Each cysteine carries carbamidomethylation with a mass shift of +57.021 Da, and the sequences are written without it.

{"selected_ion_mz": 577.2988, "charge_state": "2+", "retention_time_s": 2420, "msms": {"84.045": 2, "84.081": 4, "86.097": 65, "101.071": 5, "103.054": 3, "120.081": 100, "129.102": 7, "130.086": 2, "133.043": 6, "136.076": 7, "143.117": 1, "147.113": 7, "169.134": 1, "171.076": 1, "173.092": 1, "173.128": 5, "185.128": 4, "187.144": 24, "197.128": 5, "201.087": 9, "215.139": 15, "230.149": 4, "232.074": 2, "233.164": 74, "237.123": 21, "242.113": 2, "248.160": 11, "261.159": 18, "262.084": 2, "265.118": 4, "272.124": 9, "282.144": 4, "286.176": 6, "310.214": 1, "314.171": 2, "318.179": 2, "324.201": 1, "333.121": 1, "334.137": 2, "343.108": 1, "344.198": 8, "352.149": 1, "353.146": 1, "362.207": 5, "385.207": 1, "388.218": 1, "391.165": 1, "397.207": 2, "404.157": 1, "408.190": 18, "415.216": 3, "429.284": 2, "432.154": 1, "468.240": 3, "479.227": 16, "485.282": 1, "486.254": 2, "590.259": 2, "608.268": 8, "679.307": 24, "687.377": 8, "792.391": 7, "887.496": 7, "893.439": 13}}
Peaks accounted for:
imm(E-18) 84.045
imm(K-17) 84.081
imm(L/I) 86.097
imm(F) 120.081
y1-18 129.102
y1-17 130.086
imm(C(cam)) 133.043
y1 147.113
AE-28 internal 173.092
LA internal 185.128
IT-28 internal 187.144
IT-18 internal 197.128
AE internal 201.087
IT internal 215.139
y2-18 230.149
AC internal 232.074
a2 233.164
y2 248.160
b2 261.159
CT internal 262.084
AEA internal 272.124
TLA internal 286.176
LAE internal 314.171
ACT internal 333.121
b3-18 344.198
b3 362.207
LAEA internal 385.207
y3-17 391.165
y3 408.190
TLAE internal 415.216
AEAC internal 432.154
y4 479.227
y5-18 590.259
y5 608.268
y6 679.307
y7 792.391
y8 893.439
Match: FITLAEACTK
Certainty: confident
Other possibilities: none found
Modifications: only the fixed ones
Molecular formula: C51H84N12O16S
Calculated mass: 1152.5849 Da
Mass error: -1.6 ppm
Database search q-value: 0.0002
Protein match: Desmocollin-3 (DSC3, Q14574)
Protein's organism: Homo sapiens
Measured neutral mass: 1152.583 Da
Order taken from the database: F1-I2

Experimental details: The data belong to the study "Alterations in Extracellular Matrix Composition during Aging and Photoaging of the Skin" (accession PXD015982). This sample is of Homo sapiens origin. Conditions of this sample: material: skin, forearm (sun-exposed). Cleaved with trypsin. Source instrument: LTQ Orbitrap Velos.